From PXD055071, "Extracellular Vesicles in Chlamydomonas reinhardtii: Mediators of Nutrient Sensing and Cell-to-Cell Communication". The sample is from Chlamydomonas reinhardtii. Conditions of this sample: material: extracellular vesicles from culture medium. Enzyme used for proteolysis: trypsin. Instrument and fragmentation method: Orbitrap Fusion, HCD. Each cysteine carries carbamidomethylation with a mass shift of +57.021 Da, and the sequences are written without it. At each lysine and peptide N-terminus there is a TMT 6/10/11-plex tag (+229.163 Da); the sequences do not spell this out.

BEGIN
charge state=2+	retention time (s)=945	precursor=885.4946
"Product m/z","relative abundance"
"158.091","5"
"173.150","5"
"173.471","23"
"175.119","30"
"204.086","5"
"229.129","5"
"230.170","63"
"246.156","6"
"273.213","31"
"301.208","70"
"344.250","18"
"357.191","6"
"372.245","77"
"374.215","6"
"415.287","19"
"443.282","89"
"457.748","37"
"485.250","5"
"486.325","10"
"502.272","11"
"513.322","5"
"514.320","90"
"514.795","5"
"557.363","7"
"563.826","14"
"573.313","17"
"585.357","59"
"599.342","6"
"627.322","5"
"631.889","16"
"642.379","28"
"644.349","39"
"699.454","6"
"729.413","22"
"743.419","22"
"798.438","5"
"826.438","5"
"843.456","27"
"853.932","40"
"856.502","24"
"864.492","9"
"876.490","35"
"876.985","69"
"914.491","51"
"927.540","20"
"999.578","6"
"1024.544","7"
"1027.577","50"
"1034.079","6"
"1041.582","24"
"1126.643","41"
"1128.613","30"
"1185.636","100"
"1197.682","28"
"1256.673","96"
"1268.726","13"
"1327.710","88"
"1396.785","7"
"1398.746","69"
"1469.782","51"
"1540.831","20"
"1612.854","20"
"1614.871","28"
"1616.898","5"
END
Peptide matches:
* AAAAAGSNALVAAQQAR (near certain)
Modifications: only the fixed ones; Monoisotopic mass: 1768.9747 Da; Termini: one end was not made by the enzyme; Order not fixed by the main ion series: none
Labelled peaks: y12 at 1185.64, y13 at 1256.67, b4 at 514.32, b3 at 443.28, y14 at 1327.71, b2 at 372.25, b1 at 301.21, y15 at 1398.75, prec-NH3++ at 876.99, intact tag at 230.17, b5 at 585.36, b9 at 914.49, y16 at 1469.78, b10 at 1027.58, b11 at 1126.64, y6 at 644.35, prec-H2O++ at 876.49, a1 at 273.21, y1 at 175.12, y11 at 1128.61, b12 at 1197.68, b6 at 642.38, b8 at 843.46, y10 at 1041.58, y8 at 856.50, b7 at 729.41, y7 at 743.42, y9 at 927.54, a3 at 415.29, a2 at 344.25, y5 at 573.31, b13 at 1268.73, y4 at 502.27, a4 at 486.33, a5 at 557.36, b14 at 1396.79, y3 at 374.22, a10 at 999.58, y3-NH3 at 357.19, y2 at 246.16, y6-NH3 at 627.32, y1-NH3 at 158.09, y2-NH3 at 229.13, y4-NH3 at 485.25